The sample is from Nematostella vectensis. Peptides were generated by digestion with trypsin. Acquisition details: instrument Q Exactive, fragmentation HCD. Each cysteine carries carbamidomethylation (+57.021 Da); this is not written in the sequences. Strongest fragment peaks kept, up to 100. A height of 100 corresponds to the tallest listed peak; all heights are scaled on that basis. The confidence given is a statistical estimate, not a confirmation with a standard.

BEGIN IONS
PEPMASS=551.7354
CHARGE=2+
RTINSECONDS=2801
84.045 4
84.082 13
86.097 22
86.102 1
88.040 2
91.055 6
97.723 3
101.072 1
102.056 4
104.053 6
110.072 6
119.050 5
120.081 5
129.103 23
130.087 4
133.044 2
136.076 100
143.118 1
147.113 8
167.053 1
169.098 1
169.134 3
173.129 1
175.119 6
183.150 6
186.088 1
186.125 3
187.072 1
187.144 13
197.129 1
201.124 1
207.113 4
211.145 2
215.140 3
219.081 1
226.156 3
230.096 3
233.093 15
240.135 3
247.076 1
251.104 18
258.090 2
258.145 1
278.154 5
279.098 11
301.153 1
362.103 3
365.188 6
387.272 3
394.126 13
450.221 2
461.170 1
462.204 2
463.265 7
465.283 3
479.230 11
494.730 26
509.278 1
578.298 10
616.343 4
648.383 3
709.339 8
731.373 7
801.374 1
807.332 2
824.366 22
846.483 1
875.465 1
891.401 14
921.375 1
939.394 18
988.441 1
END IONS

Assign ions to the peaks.
84.082: K-17 immonium, 88.040: D immonium, 104.053: M immonium, 129.103: y1-18, 130.087: y1-17, 136.076: Y immonium, 147.113: y1, 219.081: int(SM), 247.076: int(DM), 251.104: a2, 278.154: y2, 279.098: b2, 301.153: int(VNS), 362.103: int(DDM), 365.188: y3, 394.126: b3, 461.170: int(DDMV), 462.204: y4-17, 479.230: y4, 578.298: y5, 709.339: y6, 807.332: y7-17, 824.366: y7, 921.375: y8-18, 939.394: y8

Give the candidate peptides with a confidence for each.
YDDMVNSMK - 99%

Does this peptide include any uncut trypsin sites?
None present.

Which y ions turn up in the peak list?
y1, y2, y3, y4, y5, y6, y7 and y8.

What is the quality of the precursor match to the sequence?
Theoretical m/z = 551.7308, thus error = +8.3 ppm.